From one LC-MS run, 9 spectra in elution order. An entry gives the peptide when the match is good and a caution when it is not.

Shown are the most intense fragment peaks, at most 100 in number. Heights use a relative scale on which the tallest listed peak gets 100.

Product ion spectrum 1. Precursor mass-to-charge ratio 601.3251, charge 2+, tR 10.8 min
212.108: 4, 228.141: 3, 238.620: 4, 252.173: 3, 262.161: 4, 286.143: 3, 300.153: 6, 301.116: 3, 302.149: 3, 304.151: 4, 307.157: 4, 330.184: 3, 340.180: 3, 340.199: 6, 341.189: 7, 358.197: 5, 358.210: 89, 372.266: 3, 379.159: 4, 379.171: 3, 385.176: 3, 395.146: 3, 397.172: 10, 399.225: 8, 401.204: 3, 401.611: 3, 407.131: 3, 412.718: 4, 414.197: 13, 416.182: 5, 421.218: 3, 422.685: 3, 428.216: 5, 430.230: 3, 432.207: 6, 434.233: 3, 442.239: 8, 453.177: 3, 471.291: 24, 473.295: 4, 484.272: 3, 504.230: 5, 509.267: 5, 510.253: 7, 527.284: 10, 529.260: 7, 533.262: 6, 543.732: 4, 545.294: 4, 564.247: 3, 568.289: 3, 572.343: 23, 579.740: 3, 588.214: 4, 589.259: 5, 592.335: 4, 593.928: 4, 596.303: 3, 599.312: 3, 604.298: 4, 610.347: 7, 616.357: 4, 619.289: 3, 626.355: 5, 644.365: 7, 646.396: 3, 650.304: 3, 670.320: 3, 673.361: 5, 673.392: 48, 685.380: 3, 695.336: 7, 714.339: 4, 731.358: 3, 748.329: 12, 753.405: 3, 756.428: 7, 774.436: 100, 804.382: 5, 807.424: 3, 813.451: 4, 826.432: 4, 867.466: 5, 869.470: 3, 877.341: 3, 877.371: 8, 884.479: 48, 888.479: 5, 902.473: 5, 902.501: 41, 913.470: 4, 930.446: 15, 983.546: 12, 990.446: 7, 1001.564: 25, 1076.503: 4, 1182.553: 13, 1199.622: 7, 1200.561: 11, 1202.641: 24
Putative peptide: AEVQTTTLPNK
Assignment confidence: 0.99
Peak identities: 358.210 y3, 471.291 y4, 572.343 y5, 673.392 y6, 774.436 y7, 902.501 y8, 1001.564 y9, 300.153 b3, 428.216 b4, 529.260 b5, 731.358 b7, 340.199 y3-H2O, 341.189 y3-NH3, 756.428 y7-H2O, 884.479 y8-H2O, 983.546 y9-H2O, 714.339 b7-NH3, 826.432 b8-H2O, 286.143 int(TTT-H2O), 304.151 int(TTT), 430.230 int(VQTT), 432.207 int(QTTT)

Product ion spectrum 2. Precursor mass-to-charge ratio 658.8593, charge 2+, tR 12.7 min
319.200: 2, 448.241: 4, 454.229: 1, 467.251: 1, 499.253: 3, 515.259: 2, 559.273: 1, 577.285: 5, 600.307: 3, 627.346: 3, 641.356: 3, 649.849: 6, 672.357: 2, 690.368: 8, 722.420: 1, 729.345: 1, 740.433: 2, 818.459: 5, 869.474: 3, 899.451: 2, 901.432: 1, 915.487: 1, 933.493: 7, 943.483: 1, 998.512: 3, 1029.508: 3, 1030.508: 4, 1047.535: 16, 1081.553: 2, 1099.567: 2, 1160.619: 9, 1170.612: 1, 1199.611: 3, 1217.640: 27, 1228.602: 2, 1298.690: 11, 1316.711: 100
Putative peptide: not identified

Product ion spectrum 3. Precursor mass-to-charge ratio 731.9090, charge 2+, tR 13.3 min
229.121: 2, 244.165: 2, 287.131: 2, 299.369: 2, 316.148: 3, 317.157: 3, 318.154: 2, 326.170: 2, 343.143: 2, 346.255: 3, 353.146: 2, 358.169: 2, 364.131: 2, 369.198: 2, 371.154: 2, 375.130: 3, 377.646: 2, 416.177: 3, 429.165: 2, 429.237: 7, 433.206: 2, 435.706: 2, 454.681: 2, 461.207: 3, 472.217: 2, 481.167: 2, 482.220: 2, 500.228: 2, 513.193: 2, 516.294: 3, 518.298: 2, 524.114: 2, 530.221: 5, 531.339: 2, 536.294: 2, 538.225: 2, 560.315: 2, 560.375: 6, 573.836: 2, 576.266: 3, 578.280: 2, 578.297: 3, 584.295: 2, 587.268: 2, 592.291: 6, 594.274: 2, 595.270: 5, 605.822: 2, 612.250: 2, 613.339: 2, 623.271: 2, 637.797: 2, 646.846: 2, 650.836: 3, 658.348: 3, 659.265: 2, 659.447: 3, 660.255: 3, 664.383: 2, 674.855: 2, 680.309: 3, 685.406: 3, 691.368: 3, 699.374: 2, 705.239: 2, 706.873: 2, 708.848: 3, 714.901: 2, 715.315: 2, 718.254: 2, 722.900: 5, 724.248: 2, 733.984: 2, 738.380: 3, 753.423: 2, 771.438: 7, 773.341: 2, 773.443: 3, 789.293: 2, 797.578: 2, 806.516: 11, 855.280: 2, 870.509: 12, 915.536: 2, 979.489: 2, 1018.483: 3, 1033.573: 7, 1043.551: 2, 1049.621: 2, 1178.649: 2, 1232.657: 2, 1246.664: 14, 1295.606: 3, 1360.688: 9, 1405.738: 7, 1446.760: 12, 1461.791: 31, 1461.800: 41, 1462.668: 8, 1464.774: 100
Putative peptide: ISDLYVSTNPKPK selected as M+1
Assignment confidence: 0.75
Peak identities: 244.165 y2, 771.438 y7, 870.509 y8, 1033.573 y9, 573.836 y10++, 674.855 y12++, 316.148 b3, 429.237 b4, 592.291 b5, 691.368 b6, 658.348 b12++, 753.423 y7-H2O, 722.900 p-NH3++, 1461.800 p

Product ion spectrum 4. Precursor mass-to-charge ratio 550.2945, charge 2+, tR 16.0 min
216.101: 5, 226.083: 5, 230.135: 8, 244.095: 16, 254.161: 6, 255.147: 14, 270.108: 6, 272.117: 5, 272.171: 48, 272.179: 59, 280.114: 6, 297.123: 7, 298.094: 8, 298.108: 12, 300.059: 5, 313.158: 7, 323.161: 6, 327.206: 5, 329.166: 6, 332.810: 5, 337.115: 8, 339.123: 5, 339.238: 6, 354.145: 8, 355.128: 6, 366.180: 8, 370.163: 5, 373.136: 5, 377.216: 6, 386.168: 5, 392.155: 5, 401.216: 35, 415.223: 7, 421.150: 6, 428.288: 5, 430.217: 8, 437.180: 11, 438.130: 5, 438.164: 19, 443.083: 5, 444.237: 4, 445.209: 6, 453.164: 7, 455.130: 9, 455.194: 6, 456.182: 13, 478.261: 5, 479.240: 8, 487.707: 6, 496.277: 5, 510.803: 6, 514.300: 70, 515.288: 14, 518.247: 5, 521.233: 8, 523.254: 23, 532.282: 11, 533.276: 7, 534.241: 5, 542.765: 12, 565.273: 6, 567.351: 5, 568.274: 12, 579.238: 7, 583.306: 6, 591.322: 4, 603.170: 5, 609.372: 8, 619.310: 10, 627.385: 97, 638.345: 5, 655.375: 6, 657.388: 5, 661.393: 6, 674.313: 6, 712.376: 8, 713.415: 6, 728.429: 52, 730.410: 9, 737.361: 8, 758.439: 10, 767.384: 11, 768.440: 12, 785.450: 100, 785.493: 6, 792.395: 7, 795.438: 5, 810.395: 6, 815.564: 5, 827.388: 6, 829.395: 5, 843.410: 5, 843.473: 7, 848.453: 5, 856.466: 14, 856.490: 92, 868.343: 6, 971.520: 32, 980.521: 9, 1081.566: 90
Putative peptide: QDAGTLVE[Methyl]PR
Assignment confidence: 0.65
Peak identities: 272.171 y2, 415.223 y3, 514.300 y4, 627.385 y5, 728.429 y6, 785.450 y7, 856.490 y8, 971.520 y9, 244.095 b2, 254.161 y2-H2O, 255.147 y2-NH3, 609.372 y5-H2O, 768.440 y7-NH3, 226.083 b2-H2O, 297.123 b3-H2O, 298.108 b3-NH3, 354.145 b4-H2O, 355.128 b4-NH3, 455.194 b5-H2O, 568.274 b6-H2O, 810.395 b8-H2O, 216.101 a2

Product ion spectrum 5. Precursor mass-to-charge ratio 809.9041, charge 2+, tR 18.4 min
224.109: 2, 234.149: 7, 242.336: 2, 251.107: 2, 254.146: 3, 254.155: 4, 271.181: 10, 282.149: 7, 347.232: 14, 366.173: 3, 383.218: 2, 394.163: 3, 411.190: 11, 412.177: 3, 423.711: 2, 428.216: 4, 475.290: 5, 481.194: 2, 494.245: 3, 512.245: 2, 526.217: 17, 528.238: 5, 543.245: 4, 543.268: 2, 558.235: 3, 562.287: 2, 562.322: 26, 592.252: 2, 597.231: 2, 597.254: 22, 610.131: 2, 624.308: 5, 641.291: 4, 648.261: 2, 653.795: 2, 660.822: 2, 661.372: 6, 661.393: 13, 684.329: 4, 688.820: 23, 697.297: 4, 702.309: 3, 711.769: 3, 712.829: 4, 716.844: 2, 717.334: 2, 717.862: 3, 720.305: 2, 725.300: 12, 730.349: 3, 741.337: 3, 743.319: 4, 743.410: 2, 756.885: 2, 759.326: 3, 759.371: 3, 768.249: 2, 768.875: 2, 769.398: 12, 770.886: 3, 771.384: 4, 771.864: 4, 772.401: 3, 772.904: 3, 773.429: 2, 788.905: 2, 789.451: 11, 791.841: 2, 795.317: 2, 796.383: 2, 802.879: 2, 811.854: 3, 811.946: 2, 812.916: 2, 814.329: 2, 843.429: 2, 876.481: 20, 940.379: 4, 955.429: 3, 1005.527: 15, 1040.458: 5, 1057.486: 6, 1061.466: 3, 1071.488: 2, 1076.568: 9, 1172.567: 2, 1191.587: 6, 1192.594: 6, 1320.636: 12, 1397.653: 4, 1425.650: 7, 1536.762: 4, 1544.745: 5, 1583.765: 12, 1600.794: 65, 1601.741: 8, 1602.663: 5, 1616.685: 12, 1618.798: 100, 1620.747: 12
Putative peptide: [Carbamidomethyl]-QLEDAESQVSQLSK
Assignment confidence: 0.50
Peak identities: 234.149 y2, 347.232 y3, 475.290 y4, 562.322 y5, 661.393 y6, 789.451 y7, 876.481 y8, 1005.527 y9, 1076.568 y10, 1191.587 y11, 1320.636 y12, 660.822 y12++, 428.216 b3, 543.245 b4, 743.319 b6, 1057.486 b9, 282.149 b2-NH3, 411.190 b3-NH3, 526.217 b4-NH3, 597.254 b5-NH3, 1040.458 b9-NH3, 271.181 a2, 1618.798 p, 1192.594 y11 M+1

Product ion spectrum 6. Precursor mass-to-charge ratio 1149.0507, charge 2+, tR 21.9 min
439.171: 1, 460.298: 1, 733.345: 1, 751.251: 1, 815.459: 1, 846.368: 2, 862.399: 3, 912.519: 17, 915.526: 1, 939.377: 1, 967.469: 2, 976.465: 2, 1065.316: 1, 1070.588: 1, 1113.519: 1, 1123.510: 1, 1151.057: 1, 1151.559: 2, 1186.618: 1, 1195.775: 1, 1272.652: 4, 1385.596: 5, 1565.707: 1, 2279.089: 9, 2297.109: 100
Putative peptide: ALYNEAAEYSDGTPPTASQLAK
Assignment confidence: 0.90
Peak identities: 815.459 y8, 912.519 y9, 1070.588 y11, 1272.652 y13, 1113.519 y21++, 733.345 b7, 862.399 b8, 1385.596 b13, 2297.109 p

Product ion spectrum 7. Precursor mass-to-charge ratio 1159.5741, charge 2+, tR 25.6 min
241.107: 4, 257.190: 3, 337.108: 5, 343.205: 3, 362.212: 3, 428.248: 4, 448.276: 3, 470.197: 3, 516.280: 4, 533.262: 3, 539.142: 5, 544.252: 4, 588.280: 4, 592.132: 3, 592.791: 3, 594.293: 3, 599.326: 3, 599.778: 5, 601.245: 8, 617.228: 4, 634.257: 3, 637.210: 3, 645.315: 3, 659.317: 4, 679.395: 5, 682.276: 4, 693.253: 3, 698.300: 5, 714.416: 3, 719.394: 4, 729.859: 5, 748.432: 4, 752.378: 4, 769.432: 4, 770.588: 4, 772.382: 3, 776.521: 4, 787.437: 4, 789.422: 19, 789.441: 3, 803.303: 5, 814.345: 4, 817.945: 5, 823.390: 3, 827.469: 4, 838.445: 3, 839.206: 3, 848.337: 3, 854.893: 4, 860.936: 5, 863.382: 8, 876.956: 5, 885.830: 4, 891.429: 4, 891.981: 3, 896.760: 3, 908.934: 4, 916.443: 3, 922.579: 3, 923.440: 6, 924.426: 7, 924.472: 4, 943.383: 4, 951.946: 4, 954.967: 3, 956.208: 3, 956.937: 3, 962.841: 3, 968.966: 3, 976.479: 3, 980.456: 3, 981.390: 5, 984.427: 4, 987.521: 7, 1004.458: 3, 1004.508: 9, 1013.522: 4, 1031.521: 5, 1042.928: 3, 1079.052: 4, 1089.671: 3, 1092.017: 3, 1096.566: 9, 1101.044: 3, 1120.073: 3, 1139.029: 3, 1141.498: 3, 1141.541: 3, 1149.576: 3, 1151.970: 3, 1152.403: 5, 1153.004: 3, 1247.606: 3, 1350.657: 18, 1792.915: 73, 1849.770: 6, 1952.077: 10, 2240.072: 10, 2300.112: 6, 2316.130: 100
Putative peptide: EDVQEVYIGNVC[Carbamidomethyl]AAGLGQAPAR selected as M+1
Assignment confidence: 0.25
Peak identities: 343.205 y3, 599.326 y6, 769.432 y8, 601.245 b5, 863.382 b7, 976.479 b8

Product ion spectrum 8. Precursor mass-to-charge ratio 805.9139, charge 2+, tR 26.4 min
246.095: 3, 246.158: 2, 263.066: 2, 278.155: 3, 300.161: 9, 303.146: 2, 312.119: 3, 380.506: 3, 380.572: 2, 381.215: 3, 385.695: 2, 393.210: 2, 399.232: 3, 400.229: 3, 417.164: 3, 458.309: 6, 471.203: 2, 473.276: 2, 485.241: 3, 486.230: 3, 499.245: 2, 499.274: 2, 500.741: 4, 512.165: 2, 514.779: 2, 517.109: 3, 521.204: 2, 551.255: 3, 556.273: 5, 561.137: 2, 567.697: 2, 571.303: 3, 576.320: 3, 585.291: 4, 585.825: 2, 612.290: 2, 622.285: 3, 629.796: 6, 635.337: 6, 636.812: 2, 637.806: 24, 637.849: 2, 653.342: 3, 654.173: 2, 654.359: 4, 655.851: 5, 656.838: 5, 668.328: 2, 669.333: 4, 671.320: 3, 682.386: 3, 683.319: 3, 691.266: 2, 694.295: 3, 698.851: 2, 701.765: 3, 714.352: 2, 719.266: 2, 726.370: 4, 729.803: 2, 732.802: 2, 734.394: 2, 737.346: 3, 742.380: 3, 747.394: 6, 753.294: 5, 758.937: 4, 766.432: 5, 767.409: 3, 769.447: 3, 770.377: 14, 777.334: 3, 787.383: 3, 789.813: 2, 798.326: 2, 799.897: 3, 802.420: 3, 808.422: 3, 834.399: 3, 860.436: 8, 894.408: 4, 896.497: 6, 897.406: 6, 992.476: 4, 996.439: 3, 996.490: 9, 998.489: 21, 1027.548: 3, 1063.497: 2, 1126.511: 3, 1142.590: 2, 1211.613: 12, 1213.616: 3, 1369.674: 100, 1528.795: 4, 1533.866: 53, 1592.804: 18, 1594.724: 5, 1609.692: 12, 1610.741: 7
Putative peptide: EAVVADEGAYFIVAR selected as M+1
Assignment confidence: 0.40
Peak identities: 246.158 y2, 458.309 y4, 896.497 y8, 1211.613 y11, 655.851 y12++, 300.161 b3, 399.232 b4, 585.291 b6, 381.215 b4-H2O

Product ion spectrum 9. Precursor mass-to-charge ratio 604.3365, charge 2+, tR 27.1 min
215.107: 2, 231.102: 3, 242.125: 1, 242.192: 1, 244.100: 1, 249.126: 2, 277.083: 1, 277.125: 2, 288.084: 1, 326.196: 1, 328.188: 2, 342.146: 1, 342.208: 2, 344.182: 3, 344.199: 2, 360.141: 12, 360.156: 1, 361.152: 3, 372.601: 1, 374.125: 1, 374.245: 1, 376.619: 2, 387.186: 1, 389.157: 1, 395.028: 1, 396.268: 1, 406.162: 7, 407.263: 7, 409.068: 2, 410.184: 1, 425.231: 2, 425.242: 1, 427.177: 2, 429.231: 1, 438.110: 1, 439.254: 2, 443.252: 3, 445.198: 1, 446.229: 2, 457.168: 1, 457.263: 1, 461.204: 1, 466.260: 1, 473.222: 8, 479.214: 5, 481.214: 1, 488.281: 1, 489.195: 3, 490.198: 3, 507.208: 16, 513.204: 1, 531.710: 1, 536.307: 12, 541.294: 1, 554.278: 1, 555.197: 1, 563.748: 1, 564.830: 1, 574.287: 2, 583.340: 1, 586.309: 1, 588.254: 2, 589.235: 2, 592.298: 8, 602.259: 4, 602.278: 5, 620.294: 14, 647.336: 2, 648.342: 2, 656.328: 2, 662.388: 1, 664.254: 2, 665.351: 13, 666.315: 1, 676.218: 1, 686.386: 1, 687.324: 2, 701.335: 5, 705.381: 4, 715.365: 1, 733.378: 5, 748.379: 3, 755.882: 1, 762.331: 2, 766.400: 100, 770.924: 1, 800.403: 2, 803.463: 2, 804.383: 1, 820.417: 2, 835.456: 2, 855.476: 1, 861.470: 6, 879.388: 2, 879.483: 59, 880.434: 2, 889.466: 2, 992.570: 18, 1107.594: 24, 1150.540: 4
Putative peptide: VDIITEEFIK selected as M+1
Assignment confidence: 0.99
Peak identities: 407.263 y3, 536.307 y4, 665.351 y5, 766.400 y6, 879.483 y7, 992.570 y8, 1107.594 y9, 328.188 b3, 800.403 b7, 647.336 y5-H2O, 861.470 y7-H2O, 344.182 int(ITE), 360.141 int(TEE), 406.162 int(EEF), 443.252 int(DIIT), 457.263 int(IITE), 473.222 int(ITEE), 507.208 int(TEEF), 648.342 y5-H2O M+1

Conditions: The enzyme used for digestion was trypsin. The experiment used timsTOF Pro as its mass spectrometer.